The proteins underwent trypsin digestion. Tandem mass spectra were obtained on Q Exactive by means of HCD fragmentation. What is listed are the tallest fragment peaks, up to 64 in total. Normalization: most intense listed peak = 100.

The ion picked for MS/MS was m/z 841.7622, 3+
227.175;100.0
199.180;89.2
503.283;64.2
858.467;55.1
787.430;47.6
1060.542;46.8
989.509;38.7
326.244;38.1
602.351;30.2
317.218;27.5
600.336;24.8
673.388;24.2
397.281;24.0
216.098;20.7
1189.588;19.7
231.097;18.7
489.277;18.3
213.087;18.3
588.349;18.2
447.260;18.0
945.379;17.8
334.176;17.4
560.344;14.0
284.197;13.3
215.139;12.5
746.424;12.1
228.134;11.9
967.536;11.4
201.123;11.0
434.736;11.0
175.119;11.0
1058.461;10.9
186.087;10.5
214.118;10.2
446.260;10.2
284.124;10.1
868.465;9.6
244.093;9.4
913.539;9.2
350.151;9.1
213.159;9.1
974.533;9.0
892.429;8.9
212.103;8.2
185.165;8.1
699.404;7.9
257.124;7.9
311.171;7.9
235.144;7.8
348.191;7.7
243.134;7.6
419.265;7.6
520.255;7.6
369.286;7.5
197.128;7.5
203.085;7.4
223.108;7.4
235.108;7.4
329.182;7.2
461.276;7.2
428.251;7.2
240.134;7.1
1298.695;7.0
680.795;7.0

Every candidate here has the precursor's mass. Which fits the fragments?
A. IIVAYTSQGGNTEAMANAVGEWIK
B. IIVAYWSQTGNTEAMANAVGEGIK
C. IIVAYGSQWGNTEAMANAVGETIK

IIVAYWSQTGNTEAMANAVGEGIK (B). Matched ions (b and y): 5 for A, 15 for B and 5 for C.

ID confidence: 99%
Assignments:
m/z 317.218: y_3
m/z 446.260: y_4
m/z 503.283: y_5
m/z 602.351: y_6
m/z 673.388: y_7
m/z 787.430: y_8
m/z 858.467: y_9
m/z 989.509: y_10
m/z 1060.542: y_11
m/z 1189.588: y_12
m/z 227.175: b_2
m/z 326.244: b_3
m/z 397.281: b_4
m/z 560.344: b_5
m/z 746.424: b_6
m/z 428.251: y_4-H2O
m/z 199.180: a_2
m/z 369.286: a_4
m/z 185.165: int. IV-CO
m/z 186.087: int. AN
m/z 203.085: int. AM
m/z 213.087: int. TE-H2O
m/z 213.159: int. IV
m/z 216.098: int. SQ
m/z 228.134: int. AVG
m/z 231.097: int. TE
m/z 235.108: int. AY
m/z 244.093: int. GEG
m/z 257.124: int. ANA
m/z 284.197: int. IVA
m/z 334.176: int. VAY
m/z 350.151: int. YW
m/z 447.260: int. IVAY
m/z 520.255: int. VAYW